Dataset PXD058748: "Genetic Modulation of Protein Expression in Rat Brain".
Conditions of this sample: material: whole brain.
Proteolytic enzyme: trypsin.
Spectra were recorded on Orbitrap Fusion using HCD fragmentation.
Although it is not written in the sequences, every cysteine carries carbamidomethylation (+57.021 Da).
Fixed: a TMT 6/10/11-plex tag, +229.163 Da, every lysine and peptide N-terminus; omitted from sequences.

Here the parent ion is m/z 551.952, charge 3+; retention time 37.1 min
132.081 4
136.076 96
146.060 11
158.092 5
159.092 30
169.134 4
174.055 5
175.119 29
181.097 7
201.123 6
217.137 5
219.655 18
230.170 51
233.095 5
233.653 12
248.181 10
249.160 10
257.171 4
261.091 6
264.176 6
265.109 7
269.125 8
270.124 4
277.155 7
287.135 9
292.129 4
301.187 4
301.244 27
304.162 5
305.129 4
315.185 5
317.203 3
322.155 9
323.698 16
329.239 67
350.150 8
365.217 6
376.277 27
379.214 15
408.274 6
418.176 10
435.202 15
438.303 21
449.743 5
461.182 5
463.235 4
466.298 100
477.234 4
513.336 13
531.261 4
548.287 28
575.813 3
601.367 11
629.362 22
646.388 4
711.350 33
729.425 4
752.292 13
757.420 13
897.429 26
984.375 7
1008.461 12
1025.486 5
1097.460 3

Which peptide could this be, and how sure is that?
VHYQWYLMER
Conf.: 0.99

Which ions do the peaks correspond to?
175.119 = y1+ | 304.162 = y2+ | 435.202 = y3+ | 548.287 = y4+ | 711.350 = y5+ | 897.429 = y6+ | 1025.486 = y7+ | 329.239 = b1+ | 466.298 = b2+ | 233.653 = b2++ | 629.362 = b3+ | 315.185 = b3++ | 757.420 = b4+ | 379.214 = b4++ | 158.092 = y1-NH3+ | 287.135 = y2-NH3+ | 418.176 = y3-NH3+ | 531.261 = y4-NH3+ | 1008.461 = y7-NH3+ | 301.244 = a1+ | 438.303 = a2+ | 601.367 = a3+ | 729.425 = a4+ | 233.095 = int. ME-CO | 249.160 = int. YL-CO | 261.091 = int. ME | 277.155 = int. YL | 292.129 = int. YQ | 322.155 = int. WY-CO | 350.150 = int. WY | 463.235 = int. WYL | 136.076 = Y immonium | 159.092 = W immonium | 230.170 = cleaved tag

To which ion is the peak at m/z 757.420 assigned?
Peak m/z 757.420 -> b4+: the first 4 residues (VHYQ), charge 1+.

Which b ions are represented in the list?
b1, b2, b3 and b4.